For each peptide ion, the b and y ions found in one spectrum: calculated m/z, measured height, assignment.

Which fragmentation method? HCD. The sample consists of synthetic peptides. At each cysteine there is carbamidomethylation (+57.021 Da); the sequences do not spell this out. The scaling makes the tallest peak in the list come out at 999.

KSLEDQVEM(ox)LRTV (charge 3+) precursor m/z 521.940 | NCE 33
(118.086 320) y1
(216.134 70) b2
(219.134 170) y2
(287.148 40) b5^2
(318.181 50) y5^2
(329.218 120) b3
(351.177 90) b6^2
(375.235 410) y3
(382.702 70) y6^2
(400.711 10) b7^2
(432.236 50) y7^2
(458.261 260) b4
(488.319 549) y4
(496.266 20) y8^2
(573.288 450) b5
(635.354 789) y5
(673.343 120) b11^2
(701.346 879) b6
(723.867 40) b12^2
(764.397 999) y6
(800.415 270) b7
(863.466 140) y7
(929.457 80) b8

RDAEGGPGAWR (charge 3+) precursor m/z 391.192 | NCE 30
(175.119 150) y1
(236.611 60) b4^2
(265.122 50) b5^2
(272.135 70) b2
(293.658 519) y5^2
(343.172 220) b3
(361.198 110) y2
(432.235 160) y3
(472.215 260) b4
(489.257 999) y4
(529.237 250) b5
(586.258 539) b6
(643.331 30) y6
(700.353 50) y7
(740.332 30) b8

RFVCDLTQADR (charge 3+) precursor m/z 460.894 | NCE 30
(175.119 210) y1
(290.146 50) y2
(295.648 30) y5^2
(304.177 70) b2
(361.183 270) y3
(403.245 210) b3
(446.721 100) b7^2
(489.242 380) y4
(546.269 30) b9^2
(563.276 80) b4
(590.289 539) y5
(678.303 999) b5
(703.373 40) y6
(791.387 150) b6
(818.400 30) y7
(892.435 20) b7

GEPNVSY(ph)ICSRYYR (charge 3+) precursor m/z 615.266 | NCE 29
(175.119 49) y1
(187.071 98) b2
(452.708 33) y6^2
(497.235 16) b5
(501.246 33) y3
(509.250 66) y7^2
(630.765 180) y8^2
(674.281 999) y9^2
(723.815 721) y10^2
(780.837 770) y11^2
(829.363 688) y12^2